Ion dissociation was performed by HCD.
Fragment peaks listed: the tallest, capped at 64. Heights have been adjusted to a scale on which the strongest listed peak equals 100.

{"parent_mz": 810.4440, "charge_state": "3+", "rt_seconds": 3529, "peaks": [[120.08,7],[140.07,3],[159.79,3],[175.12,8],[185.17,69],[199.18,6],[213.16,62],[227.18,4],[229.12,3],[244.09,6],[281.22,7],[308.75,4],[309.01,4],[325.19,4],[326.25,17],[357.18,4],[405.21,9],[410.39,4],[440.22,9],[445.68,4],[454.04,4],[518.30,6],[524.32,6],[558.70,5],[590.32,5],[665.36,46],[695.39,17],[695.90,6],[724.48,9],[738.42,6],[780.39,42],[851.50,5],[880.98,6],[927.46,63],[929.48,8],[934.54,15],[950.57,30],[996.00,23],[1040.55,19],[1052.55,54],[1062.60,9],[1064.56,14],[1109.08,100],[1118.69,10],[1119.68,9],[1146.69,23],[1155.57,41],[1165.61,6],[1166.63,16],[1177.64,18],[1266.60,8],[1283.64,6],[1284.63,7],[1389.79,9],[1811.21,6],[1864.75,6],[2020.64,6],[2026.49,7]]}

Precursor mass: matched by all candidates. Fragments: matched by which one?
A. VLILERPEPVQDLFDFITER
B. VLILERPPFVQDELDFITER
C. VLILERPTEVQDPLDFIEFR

Answer: A (VLILERPEPVQDLFDFITER).

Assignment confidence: 0.99
What each peak is: y18++ 1109.08 | a2 185.17 | y7 927.46 | b2 213.16 | y17++ 1052.55 | y5 665.36 | y6 780.39 | y9 1155.57 | b8 950.57 | y16++ 996.00 | b10 1146.69 | y8 1040.55 | b12++ 695.39 | b3 326.25 | a10 1118.69 | b6 724.48 | b12 1389.79 | internal-PVQD 440.22 | y3 405.21 | y1 175.12 | y10-NH3 1266.60 | imm(F) 120.08 | y10 isotope 1284.63 | internal-LI-CO 199.18 | y10 1283.64 | y4 518.30 | y19++ 1165.61 | internal-QD 244.09 | b9++ 524.32 | internal-PVQ 325.19 | internal-LI 227.18 | internal-QDL 357.18 | internal-DL 229.12